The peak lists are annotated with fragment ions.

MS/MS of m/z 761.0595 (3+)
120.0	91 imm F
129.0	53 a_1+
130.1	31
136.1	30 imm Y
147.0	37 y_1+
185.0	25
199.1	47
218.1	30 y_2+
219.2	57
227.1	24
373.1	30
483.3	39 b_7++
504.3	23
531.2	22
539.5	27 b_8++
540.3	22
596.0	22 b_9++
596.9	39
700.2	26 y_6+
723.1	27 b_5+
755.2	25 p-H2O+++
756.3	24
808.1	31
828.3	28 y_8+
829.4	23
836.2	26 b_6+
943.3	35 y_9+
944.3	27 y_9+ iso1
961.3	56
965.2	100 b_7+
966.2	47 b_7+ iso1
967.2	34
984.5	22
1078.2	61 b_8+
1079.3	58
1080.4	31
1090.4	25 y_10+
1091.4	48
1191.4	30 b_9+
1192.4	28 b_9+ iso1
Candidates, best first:
#1 RYQDC(+57.02)LELLFDGAQQLIAK [99%]
Modifications: carbamidomethylation on C5
Calculated monoisotopic mass: 2280.1573 Da
Explained intensity: 56%
Bonds covered: 10 of 18
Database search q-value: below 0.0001
Protein's organism: Drosophila melanogaster
Order not fixed by the main ion series: R1-C5, G12-A13, Q14-I17

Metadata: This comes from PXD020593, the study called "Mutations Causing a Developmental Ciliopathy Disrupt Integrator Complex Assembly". Organisms in this study: Drosophila melanogaster and Homo sapiens. The study identifies INTS13 germline variants in families with an oral-facial-digital ciliopathy and tests how they affect Integrator complex assembly. These runs are affinity pull-downs from nuclear extracts of S2 cells expressing tagged wild-type INTS13, the two patient-derived INTS13 variants, or INTS15, compared with control pull-downs, to identify co-purifying Integrator subunits. Sample details: strain: S2. The peptides result from digestion with trypsin. Data acquired on Orbitrap Fusion. Fragments were measured at unit resolution, so match them within 0.5 m/z.